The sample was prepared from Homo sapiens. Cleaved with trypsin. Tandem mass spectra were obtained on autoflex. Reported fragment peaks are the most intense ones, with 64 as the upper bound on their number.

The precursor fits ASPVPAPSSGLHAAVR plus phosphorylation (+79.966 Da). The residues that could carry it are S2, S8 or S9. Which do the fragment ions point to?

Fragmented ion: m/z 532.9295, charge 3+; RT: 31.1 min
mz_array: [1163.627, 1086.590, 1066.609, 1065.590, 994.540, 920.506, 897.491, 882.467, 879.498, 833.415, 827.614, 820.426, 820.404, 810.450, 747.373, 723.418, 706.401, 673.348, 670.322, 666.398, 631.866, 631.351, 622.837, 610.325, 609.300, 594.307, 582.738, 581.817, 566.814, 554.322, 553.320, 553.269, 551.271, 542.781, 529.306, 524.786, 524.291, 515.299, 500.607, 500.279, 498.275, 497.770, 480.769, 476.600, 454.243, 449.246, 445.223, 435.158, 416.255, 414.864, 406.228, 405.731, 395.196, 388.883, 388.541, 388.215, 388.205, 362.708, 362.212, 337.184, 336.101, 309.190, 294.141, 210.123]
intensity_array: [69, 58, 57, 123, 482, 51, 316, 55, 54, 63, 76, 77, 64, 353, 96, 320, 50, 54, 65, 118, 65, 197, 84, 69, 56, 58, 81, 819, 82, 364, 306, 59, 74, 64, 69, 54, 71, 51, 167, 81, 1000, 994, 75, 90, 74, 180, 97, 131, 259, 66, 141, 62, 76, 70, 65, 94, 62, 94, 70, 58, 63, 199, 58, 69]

Site assignment: S2 (AS(ph)PVPAPSSGLHAAVR). A modification at S2 accounts for y10^2+ at 497.770, y12^2+ at 581.817 and y10 at 994.540, whereas one at S8 does not. Ion(s) y10^2+ at 497.770, y12^2+ at 581.817 and y10 at 994.540: match for S2, no match for S9.

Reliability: 99%
Interpreted peaks: 416.255 (y4), 553.320 (y5), 666.398 (y6), 723.418 (y7), 362.212 (y7^2+), 810.450 (y8), 405.731 (y8^2+), 897.491 (y9), 449.246 (y9^2+), 994.540 (y10), 497.770 (y10^2+), 1065.590 (y11), 581.817 (y12^2+), 631.351 (y13^2+), 336.101 (b3), 435.158 (b4), 706.401 (y7-17), 524.291 (y11-18^2+), 524.786 (y11-17^2+), 622.837 (y13-17^2+), 337.184 (b4-98), 833.415 (b10-98), 500.279 (prec-98^3+), 498.275 (y10^2+ isotope)